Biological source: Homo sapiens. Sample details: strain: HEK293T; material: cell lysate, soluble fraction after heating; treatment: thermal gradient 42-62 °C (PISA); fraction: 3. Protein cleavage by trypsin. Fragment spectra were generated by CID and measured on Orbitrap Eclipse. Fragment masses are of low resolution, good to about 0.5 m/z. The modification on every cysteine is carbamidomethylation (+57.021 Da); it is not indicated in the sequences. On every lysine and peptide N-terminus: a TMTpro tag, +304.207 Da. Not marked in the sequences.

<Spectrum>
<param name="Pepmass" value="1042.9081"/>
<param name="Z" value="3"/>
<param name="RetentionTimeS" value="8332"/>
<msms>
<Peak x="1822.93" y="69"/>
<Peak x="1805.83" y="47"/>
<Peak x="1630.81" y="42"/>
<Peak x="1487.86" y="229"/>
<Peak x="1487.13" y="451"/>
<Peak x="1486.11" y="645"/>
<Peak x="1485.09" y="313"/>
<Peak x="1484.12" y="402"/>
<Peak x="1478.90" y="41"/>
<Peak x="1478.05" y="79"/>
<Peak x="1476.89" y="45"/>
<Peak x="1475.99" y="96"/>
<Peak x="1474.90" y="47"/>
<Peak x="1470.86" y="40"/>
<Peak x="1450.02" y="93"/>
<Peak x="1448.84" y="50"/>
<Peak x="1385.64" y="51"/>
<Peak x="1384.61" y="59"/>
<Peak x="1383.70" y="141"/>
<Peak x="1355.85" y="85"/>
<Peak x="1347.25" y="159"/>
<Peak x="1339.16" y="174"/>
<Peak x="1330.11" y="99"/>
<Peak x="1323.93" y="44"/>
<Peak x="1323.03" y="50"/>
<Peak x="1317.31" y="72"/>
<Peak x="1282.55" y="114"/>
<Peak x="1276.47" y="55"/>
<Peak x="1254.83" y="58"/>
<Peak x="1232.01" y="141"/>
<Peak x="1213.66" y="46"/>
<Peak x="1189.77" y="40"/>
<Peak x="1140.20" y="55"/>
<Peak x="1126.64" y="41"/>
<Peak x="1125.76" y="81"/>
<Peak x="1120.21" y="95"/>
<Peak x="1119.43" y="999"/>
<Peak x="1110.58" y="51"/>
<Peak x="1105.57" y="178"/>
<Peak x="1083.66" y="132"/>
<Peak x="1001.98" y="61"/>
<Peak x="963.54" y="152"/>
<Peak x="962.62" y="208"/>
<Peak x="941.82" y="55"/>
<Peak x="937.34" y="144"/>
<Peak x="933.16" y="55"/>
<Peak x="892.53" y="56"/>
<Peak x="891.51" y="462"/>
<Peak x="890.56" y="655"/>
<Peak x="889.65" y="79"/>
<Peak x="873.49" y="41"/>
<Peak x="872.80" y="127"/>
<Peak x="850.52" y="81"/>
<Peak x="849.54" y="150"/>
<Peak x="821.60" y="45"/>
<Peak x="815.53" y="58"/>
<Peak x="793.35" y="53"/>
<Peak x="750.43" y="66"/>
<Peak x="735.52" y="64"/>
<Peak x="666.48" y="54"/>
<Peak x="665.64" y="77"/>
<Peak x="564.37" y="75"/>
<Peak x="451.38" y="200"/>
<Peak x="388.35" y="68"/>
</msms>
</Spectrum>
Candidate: IW(+31.99)NVIYEENCFKPQTIK (prob. 85%); none of these (prob. 15%)
Share of listed intensity explained: 52%; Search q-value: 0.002; Observed mass: 3125.702 Da; Order taken from the database: I1-N3, P13-Q14
Ions assigned: 1119.43 -> b12(2+), 890.56 -> y5, 891.51 -> y5 iso1, 962.62 -> b5, 451.38 -> y1, 1339.16 -> b16(2+), 963.54 -> b5 iso1, 849.54 -> b4, 937.34 -> y10(2+), 1232.01 -> b14(2+), 1383.70 -> b8, 872.80 -> y9(2+), 1282.55 -> b15(2+), 1330.11 -> b16-18(2+) or b16-17(2+), 1125.76 -> b6, 850.52 -> b4 iso1, 665.64 -> y3, 564.37 -> y2, 750.43 -> b3, 735.52 -> y7(2+), 1384.61 -> b8 iso1, 815.53 -> y8(2+), 1254.83 -> b7, 1323.03 -> y6, 1323.93 -> y6 iso1, 1126.64 -> b6 iso1, 873.49 -> y5-17